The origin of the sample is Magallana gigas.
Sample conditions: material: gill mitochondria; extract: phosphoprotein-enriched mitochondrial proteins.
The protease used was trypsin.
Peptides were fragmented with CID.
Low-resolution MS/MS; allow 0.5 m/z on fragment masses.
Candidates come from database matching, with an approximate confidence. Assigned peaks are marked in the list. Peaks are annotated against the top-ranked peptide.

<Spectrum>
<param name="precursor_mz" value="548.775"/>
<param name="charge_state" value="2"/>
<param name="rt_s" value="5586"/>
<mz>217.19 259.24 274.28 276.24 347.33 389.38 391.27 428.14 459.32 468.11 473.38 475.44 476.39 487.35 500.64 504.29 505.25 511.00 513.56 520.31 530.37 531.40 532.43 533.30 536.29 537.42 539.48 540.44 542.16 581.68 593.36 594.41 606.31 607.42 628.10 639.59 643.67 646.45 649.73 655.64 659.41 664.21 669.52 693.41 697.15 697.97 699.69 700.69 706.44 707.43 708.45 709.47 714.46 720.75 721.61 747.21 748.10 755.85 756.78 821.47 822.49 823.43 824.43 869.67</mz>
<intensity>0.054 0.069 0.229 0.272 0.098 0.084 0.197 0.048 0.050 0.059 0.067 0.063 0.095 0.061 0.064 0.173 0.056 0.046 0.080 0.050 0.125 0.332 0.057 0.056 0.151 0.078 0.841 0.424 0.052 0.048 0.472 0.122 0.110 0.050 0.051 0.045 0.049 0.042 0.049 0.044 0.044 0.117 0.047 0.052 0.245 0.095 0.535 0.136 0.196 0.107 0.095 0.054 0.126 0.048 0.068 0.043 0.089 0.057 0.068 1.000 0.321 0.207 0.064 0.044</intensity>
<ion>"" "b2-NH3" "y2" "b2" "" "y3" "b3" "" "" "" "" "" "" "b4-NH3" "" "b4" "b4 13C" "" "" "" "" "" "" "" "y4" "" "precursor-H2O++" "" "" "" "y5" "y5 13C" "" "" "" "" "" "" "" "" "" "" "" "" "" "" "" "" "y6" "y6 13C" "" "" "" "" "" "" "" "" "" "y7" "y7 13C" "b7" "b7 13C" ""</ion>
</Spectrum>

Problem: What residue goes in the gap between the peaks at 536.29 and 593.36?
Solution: That is a gap of 57.07, so it matches glycine (G) (residue mass 57.02).

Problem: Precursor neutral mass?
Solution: Mass (neutral) 1095.535 Da, computed as (m/z − 1.00728) × 2.

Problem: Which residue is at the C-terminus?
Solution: Residue: arginine (R).

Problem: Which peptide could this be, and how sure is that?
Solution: FQDLGFDVR [near certain, 99%]

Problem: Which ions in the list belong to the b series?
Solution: b2, b3, b4 and b7.

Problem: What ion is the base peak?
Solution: The peak at m/z 821.47 comes from y7, that is, the last 7 residues (DLGFDVR), charge 1+.